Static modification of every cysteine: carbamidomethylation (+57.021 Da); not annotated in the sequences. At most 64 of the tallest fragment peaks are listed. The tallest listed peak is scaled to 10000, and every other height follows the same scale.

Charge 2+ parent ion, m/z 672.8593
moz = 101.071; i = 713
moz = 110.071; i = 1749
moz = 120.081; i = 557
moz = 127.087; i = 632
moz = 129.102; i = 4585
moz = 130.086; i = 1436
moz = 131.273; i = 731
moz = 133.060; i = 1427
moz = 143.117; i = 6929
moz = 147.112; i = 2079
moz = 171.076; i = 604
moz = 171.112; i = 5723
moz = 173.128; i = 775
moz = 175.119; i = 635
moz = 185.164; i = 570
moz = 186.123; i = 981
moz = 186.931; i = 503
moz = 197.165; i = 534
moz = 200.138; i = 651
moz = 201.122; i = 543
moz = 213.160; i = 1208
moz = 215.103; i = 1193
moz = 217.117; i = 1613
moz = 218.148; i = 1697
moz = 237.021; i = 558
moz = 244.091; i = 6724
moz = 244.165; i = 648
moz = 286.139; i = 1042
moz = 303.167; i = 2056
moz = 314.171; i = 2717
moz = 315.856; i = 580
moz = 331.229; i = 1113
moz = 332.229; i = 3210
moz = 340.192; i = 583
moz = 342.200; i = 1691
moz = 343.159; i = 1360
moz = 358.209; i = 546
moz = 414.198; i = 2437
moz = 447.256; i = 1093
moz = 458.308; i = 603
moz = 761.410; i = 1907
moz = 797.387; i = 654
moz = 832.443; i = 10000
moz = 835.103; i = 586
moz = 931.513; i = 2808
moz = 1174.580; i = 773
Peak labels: imm(Q) 101.071, y1-H2O 129.102, y1-NH3 130.086, a2 143.117, y1 147.112, b2 171.112, internal GK 186.123, internal VD 215.103, internal DQ 244.091, b3 286.139, y3 332.229, internal VDQ 343.159, b4 414.198, y4 447.256, y7 761.410, y8 832.443, y9 931.513
Interpretation: AVDQVASNIDGKK
Confidence: 0.99
PTMs: none; Chemical formula: C56H97N17O21; Calculated mass: 1343.7045 Da; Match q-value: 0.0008; Measured neutral mass: 1343.704 Da; Residues whose order the peaks leave open: A1-V2, S7-I9, G11-K12

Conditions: organism=Saccharomycopsis capsularis. Experimental condition: strain: NRRL Y-17639; genotype: tRNA-Leu(CAG) deletion; material: cells; medium: YPD agar; time: 3 days vegetative growth. The sample was digested using trypsin. Instrument = Q Exactive. The peak lists were processed by MaxQuant, which moves fragments of known charge to their 1+ m/z.